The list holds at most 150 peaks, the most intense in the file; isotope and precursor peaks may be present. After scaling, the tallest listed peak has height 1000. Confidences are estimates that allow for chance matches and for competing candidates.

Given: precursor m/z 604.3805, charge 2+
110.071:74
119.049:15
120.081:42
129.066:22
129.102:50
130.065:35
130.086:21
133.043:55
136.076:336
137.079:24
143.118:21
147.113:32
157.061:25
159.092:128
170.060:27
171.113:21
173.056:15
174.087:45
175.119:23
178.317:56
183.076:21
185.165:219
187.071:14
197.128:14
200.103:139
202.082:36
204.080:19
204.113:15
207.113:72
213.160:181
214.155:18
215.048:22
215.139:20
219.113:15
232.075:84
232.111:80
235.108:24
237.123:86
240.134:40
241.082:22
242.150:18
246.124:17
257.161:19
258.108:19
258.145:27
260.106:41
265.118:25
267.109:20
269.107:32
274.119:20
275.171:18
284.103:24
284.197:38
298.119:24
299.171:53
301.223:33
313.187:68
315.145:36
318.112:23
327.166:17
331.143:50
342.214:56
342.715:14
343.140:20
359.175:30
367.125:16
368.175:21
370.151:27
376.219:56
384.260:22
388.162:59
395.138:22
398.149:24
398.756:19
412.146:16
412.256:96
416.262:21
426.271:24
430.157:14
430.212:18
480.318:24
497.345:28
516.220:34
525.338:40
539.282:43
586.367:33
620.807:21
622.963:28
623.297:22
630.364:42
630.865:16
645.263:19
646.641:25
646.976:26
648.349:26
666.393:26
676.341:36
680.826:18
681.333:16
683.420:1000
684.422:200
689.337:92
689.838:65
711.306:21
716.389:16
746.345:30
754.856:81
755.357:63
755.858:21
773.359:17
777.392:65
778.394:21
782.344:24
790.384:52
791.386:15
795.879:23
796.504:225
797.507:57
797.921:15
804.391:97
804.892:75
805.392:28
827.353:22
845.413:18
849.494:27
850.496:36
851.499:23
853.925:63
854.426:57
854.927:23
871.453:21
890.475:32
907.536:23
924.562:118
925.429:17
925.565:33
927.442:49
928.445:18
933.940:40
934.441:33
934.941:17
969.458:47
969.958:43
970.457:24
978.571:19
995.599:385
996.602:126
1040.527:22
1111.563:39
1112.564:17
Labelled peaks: 143.12 -> VA-CO internal | 171.11 -> VA internal | 175.12 -> y1 | 185.17 -> a2 | 200.10 -> AQ internal | 213.16 -> b2 | 214.16 -> QL-CO internal | 242.15 -> QL internal | 284.20 -> b3 | 299.17 -> VAQ internal | 313.19 -> AQL internal | 342.21 -> y6++ | 342.72 -> y6++ 13C | 384.26 -> a4 | 398.76 -> y7++ | 412.26 -> b4 | 416.26 -> y3 | 497.35 -> a5 | 525.34 -> b5 | 586.37 -> y5 | 666.39 -> y6-NH3 | 683.42 -> y6 | 684.42 -> y6 13C | 796.50 -> y7 | 797.51 -> y7 13C | 907.54 -> y8-NH3 | 924.56 -> y8 | 925.57 -> y8 13C | 978.57 -> y9-NH3 | 995.60 -> y9 | 996.60 -> y9 13C
Candidate sequences:
#1 LVAQLPGLLQR (99%)
Modifications: none | Formula: C55H98N16O14 | Theoretical neutral mass: 1206.7448 Da | Mass error: +1.3 ppm | Share of listed intensity explained: 44% | Bonds covered: 7 of 10 | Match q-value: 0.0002

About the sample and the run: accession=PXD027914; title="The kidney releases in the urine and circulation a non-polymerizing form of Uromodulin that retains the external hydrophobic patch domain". The study asks whether a non-polymerizing form of uromodulin that keeps the external hydrophobic patch (THP+EHP) exists in urine and serum. Uromodulin was immunoprecipitated from human urine (after removing polymerizing THP) or from serum and digested with trypsin or chymotrypsin to map its C terminus by LC-MS/MS with different fragmentation modes. Experimental condition: organism: Homo sapiens; method: Orbitrap Fusion Lumos, trypsin digest, EThcD. The peptides result from digestion with trypsin. Fragmentation: HCD.